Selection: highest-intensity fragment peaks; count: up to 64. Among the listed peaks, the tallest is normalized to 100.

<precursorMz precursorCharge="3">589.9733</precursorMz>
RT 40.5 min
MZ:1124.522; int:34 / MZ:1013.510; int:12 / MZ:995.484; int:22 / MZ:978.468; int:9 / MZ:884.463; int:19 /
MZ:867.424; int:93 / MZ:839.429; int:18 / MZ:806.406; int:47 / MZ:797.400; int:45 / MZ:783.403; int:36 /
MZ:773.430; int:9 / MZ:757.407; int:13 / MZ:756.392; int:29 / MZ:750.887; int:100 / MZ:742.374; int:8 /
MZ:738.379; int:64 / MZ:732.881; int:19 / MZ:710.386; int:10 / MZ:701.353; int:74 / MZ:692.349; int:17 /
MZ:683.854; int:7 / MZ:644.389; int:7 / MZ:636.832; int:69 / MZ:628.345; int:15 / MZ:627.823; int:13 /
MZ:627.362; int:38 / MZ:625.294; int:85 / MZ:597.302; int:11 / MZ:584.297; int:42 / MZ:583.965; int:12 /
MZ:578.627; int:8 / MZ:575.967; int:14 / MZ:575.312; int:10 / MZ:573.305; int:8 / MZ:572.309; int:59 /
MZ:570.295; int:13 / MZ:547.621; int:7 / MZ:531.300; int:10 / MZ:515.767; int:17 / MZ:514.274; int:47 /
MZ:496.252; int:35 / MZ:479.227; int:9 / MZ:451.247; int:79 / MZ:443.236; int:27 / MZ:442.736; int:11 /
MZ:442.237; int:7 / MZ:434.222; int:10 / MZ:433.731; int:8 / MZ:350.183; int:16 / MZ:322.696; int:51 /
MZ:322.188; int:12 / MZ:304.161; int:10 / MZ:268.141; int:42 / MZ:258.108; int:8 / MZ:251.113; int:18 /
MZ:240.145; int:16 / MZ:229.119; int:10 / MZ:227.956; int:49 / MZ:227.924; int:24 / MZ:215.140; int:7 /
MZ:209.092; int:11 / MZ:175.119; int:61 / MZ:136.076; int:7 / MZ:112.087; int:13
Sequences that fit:
1) [Gln->pyro-Glu]-QRVEELEQELARER (prob. 99%)
Formula: C73H122N24O27
Theoretical neutral mass: 1766.8911 Da
Mass error: +3.9 ppm
Explained intensity: 80%
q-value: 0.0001
Source protein: Ubiquitin-like modifier-activating enzyme 5 (Uba5, Q8VE47)
Organism: Mus musculus
Order not fixed by the main ion series: Q1-R2, A11-R12
Ions assigned:
* 112.087 = imm R-NH3
* 175.119 = y1
* 229.119 = int. VE
* 240.145 = a2
* 251.113 = b2-NH3
* 258.108 = int. EQ
* 268.141 = b2
* 304.161 = y2
* 322.696 = y5^2
* 350.183 = b3-NH3
* 442.237 = y7-H2O^2
* 442.736 = y7-NH3^2
* 443.236 = y3-NH3
* 451.247 = y7^2
* 479.227 = b4-NH3
* 496.252 = b4
* 514.274 = y4-NH3
* 515.767 = y8^2
* 531.300 = y4
* 572.309 = y9^2
* 583.965 = p-H2O^3
* 584.297 = p-NH3^3
* 597.302 = a5
* 625.294 = b5
* 627.362 = y5-NH3
* 627.823 = y10-H2O^2
* 636.832 = y10^2
* 644.389 = y5
* 692.349 = y11-H2O^2
* 701.353 = y11^2
* 710.386 = a6
* 732.881 = b12^2
* 738.379 = b6
* 742.374 = y12-NH3^2
* 750.887 = y12^2
* 773.430 = y6
* 797.400 = b13^2
* 839.429 = a7
* 867.424 = b7
* 884.463 = y7-NH3
* 995.484 = b8
* 1013.510 = y8-NH3
* 1124.522 = b9

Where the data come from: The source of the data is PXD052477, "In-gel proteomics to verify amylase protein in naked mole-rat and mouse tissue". The study covers Mus musculus and Heterocephalus glaber. Conditions of this sample: extract: in-gel tryptic digest. Protease used: trypsin. The instrument in this experiment was Orbitrap Exploris 480; ions were fragmented by HCD.